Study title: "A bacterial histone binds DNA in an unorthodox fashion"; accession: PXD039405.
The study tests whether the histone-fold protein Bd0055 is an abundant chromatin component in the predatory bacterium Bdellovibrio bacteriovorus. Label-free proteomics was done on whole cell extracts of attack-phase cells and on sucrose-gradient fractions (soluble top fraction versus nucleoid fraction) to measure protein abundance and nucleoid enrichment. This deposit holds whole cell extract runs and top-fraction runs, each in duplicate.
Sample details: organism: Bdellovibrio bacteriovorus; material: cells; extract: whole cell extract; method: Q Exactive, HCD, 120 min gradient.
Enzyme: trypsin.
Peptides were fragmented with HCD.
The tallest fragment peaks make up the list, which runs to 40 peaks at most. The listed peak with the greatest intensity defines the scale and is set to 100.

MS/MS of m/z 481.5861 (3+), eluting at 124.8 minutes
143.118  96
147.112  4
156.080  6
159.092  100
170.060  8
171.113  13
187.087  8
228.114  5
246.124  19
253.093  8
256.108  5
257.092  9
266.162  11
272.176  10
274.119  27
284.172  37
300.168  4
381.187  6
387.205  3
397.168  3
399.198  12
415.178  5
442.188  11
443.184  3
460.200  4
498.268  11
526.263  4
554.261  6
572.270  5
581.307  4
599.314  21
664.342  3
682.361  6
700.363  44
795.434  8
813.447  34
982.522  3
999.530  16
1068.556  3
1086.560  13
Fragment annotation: [(147.112, "y(1) +K"), (284.172, "y(2) +H"), (399.198, "y(3) +D"), (498.268, "y(4) +V"), (599.314, "y(5) +T"), (700.363, "y(6) +T"), (813.447, "y(7) +L"), (999.530, "y(8) +W"), (1086.560, "y(9) +S"), (171.113, "b(2) +GI"), (266.162, "y(2)-H2O"), (381.187, "y(3)-H2O"), (581.307, "y(5)-H2O"), (795.434, "y(7)-H2O"), (1068.556, "y(9)-H2O"), (143.118, "a(2)"), (246.124, "int. WS-CO"), (253.093, "int. DH"), (256.108, "int. WS-H2O"), (272.176, "int. IW-CO"), (274.119, "int. WS"), (300.168, "int. IW"), (387.205, "int. IWS"), (442.188, "int. WSW-H2O"), (460.200, "int. WSW"), (159.092, "imm. W")]
Possible identities:
* GIWSWLTTVDHK 98%
Modifications: none; Chemical formula: C68H99N17O18; Theoretical neutral mass: 1441.7354 Da; Mass error: +0.7 ppm; Explained intensity: 88%; Cleavages seen: 10 of 11; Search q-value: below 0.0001; Residues the ladder does not order: G1-I2